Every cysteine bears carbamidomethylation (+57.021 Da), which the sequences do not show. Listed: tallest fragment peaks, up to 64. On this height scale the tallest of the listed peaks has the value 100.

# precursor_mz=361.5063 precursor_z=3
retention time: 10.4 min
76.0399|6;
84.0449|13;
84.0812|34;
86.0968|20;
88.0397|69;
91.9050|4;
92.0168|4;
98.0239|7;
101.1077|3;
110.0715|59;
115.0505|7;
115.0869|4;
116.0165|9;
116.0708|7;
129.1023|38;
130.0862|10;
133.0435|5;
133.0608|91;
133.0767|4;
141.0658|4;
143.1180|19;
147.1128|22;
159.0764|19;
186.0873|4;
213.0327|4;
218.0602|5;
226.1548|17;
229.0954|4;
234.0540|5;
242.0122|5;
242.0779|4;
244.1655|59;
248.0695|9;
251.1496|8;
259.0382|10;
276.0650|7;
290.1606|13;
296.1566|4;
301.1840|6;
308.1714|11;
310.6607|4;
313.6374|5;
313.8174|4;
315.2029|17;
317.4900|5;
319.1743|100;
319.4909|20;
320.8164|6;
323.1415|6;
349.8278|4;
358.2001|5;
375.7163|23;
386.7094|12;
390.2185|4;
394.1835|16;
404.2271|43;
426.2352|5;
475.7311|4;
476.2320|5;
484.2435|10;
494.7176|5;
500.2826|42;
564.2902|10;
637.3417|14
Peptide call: DCGLHGQAPK - secure, 99%
Intensity explained: 67%; Bond coverage: 8 of 9
Fragment annotation:
76.0399|6 unknown;
84.0449|13 imm Q-17;
84.0812|34 imm K-17;
86.0968|20 imm L/I;
88.0397|69 a1;
91.9050|4 unknown;
92.0168|4 unknown;
98.0239|7 unknown;
101.1077|3 imm K;
110.0715|59 imm H;
115.0505|7 unknown;
115.0869|4 unknown;
116.0165|9 unknown;
116.0708|7 unknown;
129.1023|38 y1-18;
130.0862|10 y1-17;
133.0435|5 imm C(cam);
133.0608|91 unknown;
133.0767|4 unknown;
141.0658|4 unknown;
143.1180|19 unknown;
147.1128|22 y1;
159.0764|19 unknown;
186.0873|4 internal GQ;
213.0327|4 unknown;
218.0602|5 internal CG;
226.1548|17 y2-18;
229.0954|4 unknown;
234.0540|5 unknown;
242.0122|5 unknown;
242.0779|4 unknown;
244.1655|59 y2;
248.0695|9 a2;
251.1496|8 internal LH;
259.0382|10 unknown;
276.0650|7 b2;
290.1606|13 unknown;
296.1566|4 unknown;
301.1840|6 unknown;
308.1714|11 internal GLH;
310.6607|4 y6-17^2;
313.6374|5 unknown;
313.8174|4 unknown;
315.2029|17 y3;
317.4900|5 unknown;
319.1743|100 y6^2;
319.4909|20 unknown;
320.8164|6 unknown;
323.1415|6 unknown;
349.8278|4 unknown;
358.2001|5 unknown;
375.7163|23 y7^2;
386.7094|12 unknown;
390.2185|4 unknown;
394.1835|16 internal HGQA;
404.2271|43 y8^2;
426.2352|5 y4-17;
475.7311|4 y9-17^2;
476.2320|5 y9-17^2 iso1;
484.2435|10 y9^2;
494.7176|5 unknown;
500.2826|42 y5;
564.2902|10 unknown;
637.3417|14 y6

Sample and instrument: This sample is of Homo sapiens origin. The digest was prepared with trypsin. Which fragmentation method? HCD.